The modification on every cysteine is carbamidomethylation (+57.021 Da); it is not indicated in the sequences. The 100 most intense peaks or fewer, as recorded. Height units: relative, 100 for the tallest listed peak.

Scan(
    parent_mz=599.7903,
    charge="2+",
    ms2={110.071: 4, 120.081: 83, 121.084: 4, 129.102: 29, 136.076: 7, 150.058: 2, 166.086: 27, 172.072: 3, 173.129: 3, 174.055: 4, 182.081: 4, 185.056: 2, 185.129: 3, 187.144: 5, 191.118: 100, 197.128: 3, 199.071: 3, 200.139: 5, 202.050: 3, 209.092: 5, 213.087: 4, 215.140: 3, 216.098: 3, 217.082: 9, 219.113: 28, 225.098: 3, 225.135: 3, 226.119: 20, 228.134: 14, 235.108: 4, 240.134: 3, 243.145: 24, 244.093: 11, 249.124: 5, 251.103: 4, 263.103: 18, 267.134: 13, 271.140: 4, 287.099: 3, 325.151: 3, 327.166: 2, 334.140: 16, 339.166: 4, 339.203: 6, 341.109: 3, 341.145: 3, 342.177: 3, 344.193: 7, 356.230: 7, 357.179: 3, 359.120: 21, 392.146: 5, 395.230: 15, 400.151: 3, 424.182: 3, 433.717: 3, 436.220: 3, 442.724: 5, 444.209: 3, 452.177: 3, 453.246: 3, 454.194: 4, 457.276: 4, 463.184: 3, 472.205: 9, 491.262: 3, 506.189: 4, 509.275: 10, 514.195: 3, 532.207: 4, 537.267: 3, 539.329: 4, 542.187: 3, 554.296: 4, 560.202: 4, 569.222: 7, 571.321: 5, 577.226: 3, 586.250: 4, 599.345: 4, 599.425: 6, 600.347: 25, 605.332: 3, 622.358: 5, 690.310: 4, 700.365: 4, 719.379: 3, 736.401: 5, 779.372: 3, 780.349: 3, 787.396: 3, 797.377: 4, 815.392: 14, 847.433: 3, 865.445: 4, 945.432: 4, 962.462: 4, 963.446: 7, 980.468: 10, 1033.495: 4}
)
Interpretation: AFDENLNKTF
Estimated probability: 0.99
Protein: Nucleolar protein 9 (CELE_ZK792.5, Q23591) | Protein's organism: Caenorhabditis elegans | Measured neutral mass: 1197.566 Da | Order taken from the database: A1-F2
Assigned peaks: 120.081: F immonium | 121.084: F immonium 13C | 166.086: y1 | 191.118: a2 | 200.139: NL-CO internal | 216.098: EN-CO internal | 219.113: b2 | 228.134: NL internal | 235.108: FD-CO internal | 243.145: NK internal | 244.093: EN internal | 249.124: y2-H2O | 263.103: FD internal | 267.134: y2 | 334.140: b3 | 339.166: ENL-H2O internal | 341.109: DEN-H2O internal | 342.177: NLN internal | 344.193: NKT internal | 356.230: LNK internal | 357.179: ENL internal | 359.120: DEN internal | 392.146: FDE internal | 395.230: y3 | 457.276: LNKT internal | 463.184: b4 | 472.205: DENL internal | 491.262: y4-H2O | 506.189: FDEN internal | 509.275: y4 | 560.202: b5-NH3 | 577.226: b5 | 605.332: y5-NH3 | 622.358: y5 | 690.310: b6 | 719.379: y6-NH3 | 736.401: y6 | 847.433: y7-H2O | 865.445: y7 | 962.462: y8-H2O | 963.446: y8-NH3 | 980.468: y8 | 1033.495: b9

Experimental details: Organism of origin: Caenorhabditis elegans. Sample details: strain: syp-4::ha(ie29); gfp::cosa-1(meIs8); genotype: HA-tagged SYP-4, GFP-tagged COSA-1; material: meiotic nuclei from germline; time: young adult (48 hours after L1); medium: peptone-enriched nematode growth medium with E. coli OP50; treatment: bait: anti-HA antibody (SYP-4::HA); extract: anti-HA immunoprecipitation, in-gel digestion. Peptides were generated by digestion with chymotrypsin.